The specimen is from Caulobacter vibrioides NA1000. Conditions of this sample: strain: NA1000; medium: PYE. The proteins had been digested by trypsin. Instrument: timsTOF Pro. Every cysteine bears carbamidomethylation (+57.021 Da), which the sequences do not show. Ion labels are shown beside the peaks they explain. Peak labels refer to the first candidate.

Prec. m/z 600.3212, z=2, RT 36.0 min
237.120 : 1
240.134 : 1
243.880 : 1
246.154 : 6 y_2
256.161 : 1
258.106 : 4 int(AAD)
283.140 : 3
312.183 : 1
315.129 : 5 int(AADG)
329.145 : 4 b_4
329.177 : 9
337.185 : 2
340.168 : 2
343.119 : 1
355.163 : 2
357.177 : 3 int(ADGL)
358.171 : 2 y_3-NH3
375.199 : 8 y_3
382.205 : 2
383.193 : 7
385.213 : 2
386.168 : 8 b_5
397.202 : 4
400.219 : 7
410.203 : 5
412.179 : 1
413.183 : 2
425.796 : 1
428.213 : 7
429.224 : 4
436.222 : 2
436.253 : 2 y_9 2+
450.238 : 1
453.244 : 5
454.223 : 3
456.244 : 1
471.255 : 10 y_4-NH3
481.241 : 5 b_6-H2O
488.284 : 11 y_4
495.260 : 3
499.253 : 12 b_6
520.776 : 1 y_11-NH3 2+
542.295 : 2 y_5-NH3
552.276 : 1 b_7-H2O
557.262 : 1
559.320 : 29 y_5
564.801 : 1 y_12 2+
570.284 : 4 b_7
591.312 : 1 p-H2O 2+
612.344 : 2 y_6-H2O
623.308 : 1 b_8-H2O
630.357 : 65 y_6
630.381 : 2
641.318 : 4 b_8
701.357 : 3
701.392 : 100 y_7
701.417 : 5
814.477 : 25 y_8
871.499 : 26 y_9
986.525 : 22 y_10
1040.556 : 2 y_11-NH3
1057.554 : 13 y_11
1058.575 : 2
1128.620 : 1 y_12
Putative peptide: AAADGLAAALEAR
Estimated confidence: 99%
Elemental formula: C50H86N16O18
Precursor mass error: -2.3 ppm
Intensity explained: 80%
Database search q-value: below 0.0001
Protein: Oligoendopeptidase F (CCNA_03422, A0A0H3CEW3)
Protein positions: 214-226
Protein's organism: Caulobacter vibrioides
Stretches of unproven order: A12-R13